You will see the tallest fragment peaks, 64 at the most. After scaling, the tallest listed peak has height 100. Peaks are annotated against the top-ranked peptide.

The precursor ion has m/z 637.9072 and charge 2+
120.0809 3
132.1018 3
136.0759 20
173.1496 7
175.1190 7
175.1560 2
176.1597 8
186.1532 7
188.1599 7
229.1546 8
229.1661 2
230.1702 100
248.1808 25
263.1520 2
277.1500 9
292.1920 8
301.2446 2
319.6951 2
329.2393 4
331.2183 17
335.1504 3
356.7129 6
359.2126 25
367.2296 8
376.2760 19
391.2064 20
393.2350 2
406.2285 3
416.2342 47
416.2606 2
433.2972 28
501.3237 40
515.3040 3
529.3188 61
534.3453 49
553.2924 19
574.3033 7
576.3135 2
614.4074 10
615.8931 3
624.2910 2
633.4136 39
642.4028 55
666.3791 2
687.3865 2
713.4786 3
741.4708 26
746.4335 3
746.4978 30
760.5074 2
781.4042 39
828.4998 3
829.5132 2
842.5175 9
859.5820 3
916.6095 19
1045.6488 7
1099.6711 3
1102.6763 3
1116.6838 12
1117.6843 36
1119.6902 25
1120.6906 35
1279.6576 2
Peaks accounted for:
- 230.1702: intact tag
- 331.2183: a1
- 359.2126: b1
- 376.2760: y1
- 416.2342: b2
- 433.2972: y2
- 501.3237: a3
- 529.3188: b3
- 534.3453: y3
- 614.4074: a4
- 633.4136: y4
- 642.4028: b4
- 713.4786: a5
- 741.4708: b5
- 746.4978: y5
- 842.5175: b6
- 859.5820: y6
- 916.6095: y7
Sequence: [TMT6plex]-EGIIVTGK[TMT6plex] (99%)
Modifications: a TMT 6/10/11-plex tag on the N-terminus and a TMT 6/10/11-plex tag on K8 | Elemental formula: C52[13C]8H105N11[15N]2O16 | Precursor error: -1.0 ppm | Backbone bonds with an ion: 7 of 7 | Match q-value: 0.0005 | Source protein: Guanylate-binding protein 4 (GBP4, Q96PP9) | Position in protein: 298-305 | Organism: Homo sapiens | Neutral mass: 1273.800 Da | Order taken from the database: none

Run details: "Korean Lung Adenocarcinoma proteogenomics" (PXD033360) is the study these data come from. Sample origin: Homo sapiens. Recorded for this sample: material: lung tissue; clinical group: never-smoker lung adenocarcinoma without EGFR or ALK alteration; extract: tryptic peptides, high-pH reversed-phase fraction, global proteome; fraction: 2. For digestion, trypsin was used. Spectra from Q Exactive, fragmentation method HCD.